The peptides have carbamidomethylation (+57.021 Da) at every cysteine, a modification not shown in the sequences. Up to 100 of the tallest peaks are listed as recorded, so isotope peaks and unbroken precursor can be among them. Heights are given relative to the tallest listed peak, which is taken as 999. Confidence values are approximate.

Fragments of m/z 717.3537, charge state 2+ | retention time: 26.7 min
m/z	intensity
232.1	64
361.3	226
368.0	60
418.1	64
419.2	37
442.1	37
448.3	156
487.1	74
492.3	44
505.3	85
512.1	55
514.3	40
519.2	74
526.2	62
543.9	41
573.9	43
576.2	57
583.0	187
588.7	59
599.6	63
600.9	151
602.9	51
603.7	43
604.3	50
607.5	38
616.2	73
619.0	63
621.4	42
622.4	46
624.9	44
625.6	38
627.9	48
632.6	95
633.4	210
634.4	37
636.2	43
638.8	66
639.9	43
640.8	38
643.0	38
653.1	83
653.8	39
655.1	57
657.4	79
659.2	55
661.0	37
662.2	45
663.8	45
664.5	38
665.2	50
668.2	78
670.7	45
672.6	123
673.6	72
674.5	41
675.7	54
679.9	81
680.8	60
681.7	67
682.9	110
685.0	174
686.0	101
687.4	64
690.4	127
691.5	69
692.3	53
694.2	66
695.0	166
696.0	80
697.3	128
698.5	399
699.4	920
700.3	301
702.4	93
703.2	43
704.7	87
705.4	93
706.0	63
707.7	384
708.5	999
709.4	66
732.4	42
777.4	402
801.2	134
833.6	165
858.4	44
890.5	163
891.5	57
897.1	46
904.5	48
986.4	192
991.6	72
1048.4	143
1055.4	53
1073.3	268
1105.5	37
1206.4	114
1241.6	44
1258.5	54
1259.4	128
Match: unidentified
Measured neutral mass: 1432.693 Da

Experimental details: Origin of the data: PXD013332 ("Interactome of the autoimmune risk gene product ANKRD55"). The sample was sourced from Homo sapiens. Conditions of this sample: strain: HEK293; material: cells; genotype: overexpression of FLAG-ANKRD55 isoform 001; extract: nuclear extract, FLAG immunoprecipitate; method: nanoLC-MS/MS, LTQ Orbitrap XL, DDA CID. Peptides were produced with trypsin as the protease. Precursor fragmentation: CID. MS2 resolution: low (0.5 m/z tolerance).